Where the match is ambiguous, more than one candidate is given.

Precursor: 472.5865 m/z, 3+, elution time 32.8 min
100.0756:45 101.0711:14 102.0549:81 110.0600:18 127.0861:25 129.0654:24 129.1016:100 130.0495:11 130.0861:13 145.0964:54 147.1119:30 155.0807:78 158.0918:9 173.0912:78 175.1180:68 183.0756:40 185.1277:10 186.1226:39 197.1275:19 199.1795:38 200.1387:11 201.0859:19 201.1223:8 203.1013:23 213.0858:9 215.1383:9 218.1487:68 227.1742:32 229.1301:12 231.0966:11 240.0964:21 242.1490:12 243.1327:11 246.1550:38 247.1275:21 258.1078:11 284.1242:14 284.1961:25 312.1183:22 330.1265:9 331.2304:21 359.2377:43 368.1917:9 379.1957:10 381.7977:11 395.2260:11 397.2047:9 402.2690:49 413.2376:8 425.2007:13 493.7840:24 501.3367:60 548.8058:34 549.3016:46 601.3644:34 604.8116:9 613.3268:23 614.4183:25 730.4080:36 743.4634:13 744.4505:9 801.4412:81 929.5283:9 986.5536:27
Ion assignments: 175.1180 y1 +R, 246.1550 y2 +A, 359.2377 y3 +L, 601.3644 y5 +EL, 730.4080 y6 +E, 801.4412 y7 +A, 929.5283 y8 +K, 986.5536 y9 +G, 493.7840 y9 2+, 173.0912 b2 +AT, 158.0918 y1-NH3, 229.1301 y2-NH3, 548.8058 y10-H2O 2+, 549.3016 y10-NH3 2+, 613.3268 y11-H2O 2+, 155.0807 b2-H2O, 284.1242 b3-H2O, 145.0964 a2, 101.0711 imm(Q), 102.0549 imm(E)
Interpretation: ATEQGKAEELLAR
Posterior probability: 99%
Formula: C59H102N18O22 | Calculated mass: 1414.7416 Da | Precursor error: -2.8 ppm | Intensity explained: 45% | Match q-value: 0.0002 | Protein: Putative Monoheme cytochrome c (NITMOv2_0733, A0A0K2G8I5) | Protein's organism: Nitrospira moscoviensis | Residues whose order the peaks leave open: A1-T2, E3-Q4, E9-L10
Looks chimeric with: EAEIVAIAK (2+, m/z 472.27): 147.1119 y1, 201.0859 b2, 218.1487 y2, 330.1265 b3, 331.2304 y3, 402.2690 y4, 501.3367 y5, 614.4183 y6, 743.4634 y7

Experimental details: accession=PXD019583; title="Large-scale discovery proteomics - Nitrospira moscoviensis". The sample derives from Nitrospira moscoviensis. Experimental condition: run type: fraction series; strain: M-1; genome: NZ_CP011801.1; material: cells; medium: NOB mineral salts medium with nitrite; setting: membrane bioreactor, steady state; extract: soluble protein fraction, high pH reversed-phase fractionated; fraction: high pH fraction 2. Protein digestion was performed with trypsin. Measurements were performed with Q Exactive as the instrument.